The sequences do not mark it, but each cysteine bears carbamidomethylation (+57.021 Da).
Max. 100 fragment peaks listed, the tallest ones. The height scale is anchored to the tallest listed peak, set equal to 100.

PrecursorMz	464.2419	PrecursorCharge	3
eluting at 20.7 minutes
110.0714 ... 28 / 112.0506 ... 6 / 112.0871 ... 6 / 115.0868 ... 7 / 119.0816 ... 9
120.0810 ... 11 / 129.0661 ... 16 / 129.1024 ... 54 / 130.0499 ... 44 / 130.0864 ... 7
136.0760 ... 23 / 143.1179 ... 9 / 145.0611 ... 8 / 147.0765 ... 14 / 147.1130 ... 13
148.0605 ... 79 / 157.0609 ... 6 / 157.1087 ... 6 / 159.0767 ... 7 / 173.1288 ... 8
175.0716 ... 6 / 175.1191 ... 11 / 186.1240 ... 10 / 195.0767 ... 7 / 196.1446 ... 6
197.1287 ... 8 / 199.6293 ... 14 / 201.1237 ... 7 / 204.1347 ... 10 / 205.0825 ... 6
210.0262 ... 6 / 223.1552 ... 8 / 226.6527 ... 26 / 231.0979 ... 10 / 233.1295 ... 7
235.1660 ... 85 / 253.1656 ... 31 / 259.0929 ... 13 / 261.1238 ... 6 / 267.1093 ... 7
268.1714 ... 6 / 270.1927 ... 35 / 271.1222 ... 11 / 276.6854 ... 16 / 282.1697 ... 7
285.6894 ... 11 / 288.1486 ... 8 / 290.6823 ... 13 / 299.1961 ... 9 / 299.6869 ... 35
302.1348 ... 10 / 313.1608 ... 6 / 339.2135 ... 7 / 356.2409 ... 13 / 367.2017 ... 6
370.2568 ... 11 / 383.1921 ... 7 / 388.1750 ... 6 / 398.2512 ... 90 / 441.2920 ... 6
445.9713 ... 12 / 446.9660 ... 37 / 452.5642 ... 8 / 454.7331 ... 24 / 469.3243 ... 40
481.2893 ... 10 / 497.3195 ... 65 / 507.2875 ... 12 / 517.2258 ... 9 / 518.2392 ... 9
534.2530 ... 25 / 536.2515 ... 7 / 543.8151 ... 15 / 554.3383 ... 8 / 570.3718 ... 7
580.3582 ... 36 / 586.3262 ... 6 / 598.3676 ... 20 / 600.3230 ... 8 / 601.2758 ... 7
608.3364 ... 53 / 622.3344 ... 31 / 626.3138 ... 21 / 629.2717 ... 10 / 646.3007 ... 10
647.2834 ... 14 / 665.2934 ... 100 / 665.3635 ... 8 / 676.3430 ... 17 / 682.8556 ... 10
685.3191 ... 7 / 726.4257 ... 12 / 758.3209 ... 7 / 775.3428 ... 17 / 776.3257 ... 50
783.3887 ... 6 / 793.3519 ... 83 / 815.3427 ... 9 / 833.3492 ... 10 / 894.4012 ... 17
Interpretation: LRQVTQMRTEE
Confidence in the match: almost certain
Elemental formula: C56H99N19O20S | Matched intensity: 53% | Backbone bonds with an ion: 8 of 10 | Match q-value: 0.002 | Taxon: Homo sapiens | Precursor neutral mass: 1389.704 Da | Stretches of unproven order: L1-R2, T9-E10
Peak labels:
m/z 665.2934: y5
m/z 398.2512: b3
m/z 793.3519: y6
m/z 148.0605: y1
m/z 497.3195: b4
m/z 776.3257: y6-NH3
m/z 130.0499: y1-H2O
m/z 469.3243: a4
m/z 580.3582: b5-H2O
m/z 299.6869: b5++
m/z 270.1927: b2
m/z 622.3344: b10++
m/z 253.1656: b2-NH3
m/z 534.2530: y4
m/z 598.3676: b5
m/z 894.4012: y7
m/z 775.3428: y6-H2O
m/z 647.2834: y5-H2O
m/z 199.6293: b3++
m/z 290.6823: b5-H2O++
m/z 259.0929: y2-H2O
m/z 726.4257: b6
m/z 507.2875: b8++
m/z 370.2568: a3
m/z 231.0979: int TE
m/z 518.2392: int MRTE
m/z 517.2258: y4-NH3
m/z 173.1288: int VT-CO
m/z 288.1486: int MR
m/z 201.1237: int VT
m/z 570.3718: a5
m/z 112.0871: immonium R-NH3
m/z 388.1750: y6-H2O++

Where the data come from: Sample source (organism): Homo sapiens. Experimental condition: material: B cell receptor immunoglobulin (gel band); isotype: IgM. The protein sample was treated with Glu-C for digestion. Spectrometer: Orbitrap Exploris 480.